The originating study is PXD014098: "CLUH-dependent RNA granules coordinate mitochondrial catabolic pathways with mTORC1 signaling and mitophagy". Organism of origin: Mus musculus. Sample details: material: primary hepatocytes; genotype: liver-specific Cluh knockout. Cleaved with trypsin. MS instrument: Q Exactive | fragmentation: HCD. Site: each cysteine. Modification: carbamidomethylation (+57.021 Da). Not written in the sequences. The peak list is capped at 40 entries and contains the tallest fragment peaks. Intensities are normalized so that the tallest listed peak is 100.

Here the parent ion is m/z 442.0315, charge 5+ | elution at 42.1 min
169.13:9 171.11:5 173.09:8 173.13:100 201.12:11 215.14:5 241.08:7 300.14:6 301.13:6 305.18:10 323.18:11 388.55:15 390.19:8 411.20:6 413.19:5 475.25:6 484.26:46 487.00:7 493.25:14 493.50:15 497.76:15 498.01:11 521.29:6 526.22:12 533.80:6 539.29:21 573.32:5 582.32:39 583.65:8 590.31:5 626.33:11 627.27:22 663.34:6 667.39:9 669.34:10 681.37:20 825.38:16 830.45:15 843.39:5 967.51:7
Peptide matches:
* SLEEERTPTPVHYKPHGTK: confident, 99%
Precursor mass error: +1.5 ppm | Share of listed intensity explained: 65% | Protein: Large ribosomal subunit protein bL28m (Mrpl28, Q9D1B9) | Protein positions: 31-49 | Taxon: Mus musculus | Measured neutral mass: 2205.121 Da | Stretches of unproven order: S1-L2, E4-T7, P8-T9, P15-H16, G17-K19
Interpreted peaks:
173.13 → a2
201.12 → b2
301.13 → internal HY
305.18 → y3
323.18 → y8^3
388.55 → y10^3
475.25 → y8-H2O^2
484.26 → y8^2
521.29 → y5-H2O
533.80 → y9^2
539.29 → y5
573.32 → y10-H2O^2
582.32 → y10^2
626.33 → y16^3
667.39 → y6
669.34 → y17^3
681.37 → y12^2
830.45 → y7
967.51 → y8